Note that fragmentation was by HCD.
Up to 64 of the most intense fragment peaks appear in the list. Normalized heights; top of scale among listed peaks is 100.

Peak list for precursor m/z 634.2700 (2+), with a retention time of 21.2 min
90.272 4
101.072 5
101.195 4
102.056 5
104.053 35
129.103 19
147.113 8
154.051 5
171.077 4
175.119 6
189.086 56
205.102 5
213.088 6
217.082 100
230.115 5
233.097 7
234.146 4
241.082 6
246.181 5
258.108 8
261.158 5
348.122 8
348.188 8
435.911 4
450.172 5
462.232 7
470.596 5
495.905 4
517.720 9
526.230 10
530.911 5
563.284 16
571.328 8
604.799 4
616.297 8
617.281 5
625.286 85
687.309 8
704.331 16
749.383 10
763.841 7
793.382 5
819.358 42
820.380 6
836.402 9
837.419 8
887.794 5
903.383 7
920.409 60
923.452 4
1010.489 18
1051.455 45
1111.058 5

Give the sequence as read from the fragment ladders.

Taking the precursor at m/z 634.2700 with its charge of 2+, we get a neutral mass of 1266.525 Da.

Stepping through the y ions from the C-terminus, beginning from water plus a proton (19.018):
y1 147.113: +128.095 = K
y2 234.146: +87.033 = S
y3 348.188: +114.042 = N
y4 462.232: +114.044 = N
y6 704.331: +242.099 = a gap (could be N + Q, in either order)
y7 819.358: +115.027 = D
y8 920.409: +101.051 = T
y9 1051.455: +131.046 = M
Subtracting the last y ion from MH+: 216.08 = a gap (could be D + T, or E + S, in either order)

b ions, from the N-terminus, starting at a proton (1.007):
b2 217.082: +216.075 = a gap (could be D + T, or E + S, in either order)
b3 348.122: +131.040 = M

From these steps alone: [gap 216.075]MTD[gap 242.099]NNSK.

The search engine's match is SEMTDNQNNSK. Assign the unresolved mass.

SE weighs 216.075, for the gap of 216.075.
NQ weighs 242.102, for the gap of 242.099.
Total: 1266.515 Da calculated, 1266.525 Da from the precursor.

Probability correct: 0.99
Interpreted peaks:
| m/z | ion |
|---|---|
| 217.082 | b_2+ |
| 920.409 | y_8+ |
| 189.086 | a_2+ |
| 1051.455 | y_9+ |
| 819.358 | y_7+ |
| 104.053 | imm(M) |
| 129.103 | y_1-H2O+ |
| 704.331 | y_6+ |
| 526.230 | y_9++ |
| 517.720 | y_9-NH3++ |
| 147.113 | y_1+ |
| 687.309 | y_6-NH3+ |
| 348.122 | b_3+ |
| 348.188 | y_3+ |
| 462.232 | y_4+ |
| 233.097 | internal-MT |
| 903.383 | y_8-NH3+ |
| 102.056 | imm(E) |
| 101.072 | imm(Q) |
| 205.102 | internal-MT-CO |
| 234.146 | y_2+ |